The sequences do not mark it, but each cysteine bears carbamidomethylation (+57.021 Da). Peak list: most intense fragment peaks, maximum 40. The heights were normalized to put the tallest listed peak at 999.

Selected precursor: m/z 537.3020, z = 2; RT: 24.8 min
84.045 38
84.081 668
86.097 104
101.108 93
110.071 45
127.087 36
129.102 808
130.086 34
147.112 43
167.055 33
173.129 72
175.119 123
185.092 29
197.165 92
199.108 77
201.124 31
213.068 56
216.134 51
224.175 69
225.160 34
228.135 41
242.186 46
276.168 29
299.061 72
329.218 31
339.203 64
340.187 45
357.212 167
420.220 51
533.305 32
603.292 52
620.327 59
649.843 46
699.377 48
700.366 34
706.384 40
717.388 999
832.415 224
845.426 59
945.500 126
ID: KLDPSLSASR, 0.99
Modifications: none | Formula: C45H80N14O16 | Monoisotopic mass: 1072.5877 Da | Mass error: +1.7 ppm | Share of listed intensity explained: 64% | Observed mass: 1072.589 Da
Matched peaks:
84.081 imm. K-17
86.097 imm. L/I
101.108 a1
173.129 internal SL-28
175.119 y1
185.092 internal PS
201.124 internal SL
224.175 b2-18
225.160 b2-17
242.186 b2
329.218 a3
339.203 b3-18
340.187 b3-17
357.212 b3
420.220 y4
533.305 y5
699.377 y7-18
700.366 y7-17
717.388 y7
832.415 y8
945.500 y9

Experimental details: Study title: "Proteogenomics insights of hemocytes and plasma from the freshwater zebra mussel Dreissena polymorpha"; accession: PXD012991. The sample material stems from Dreissena polymorpha. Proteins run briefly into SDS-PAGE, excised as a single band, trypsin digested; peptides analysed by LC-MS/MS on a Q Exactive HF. Protein cleavage by trypsin.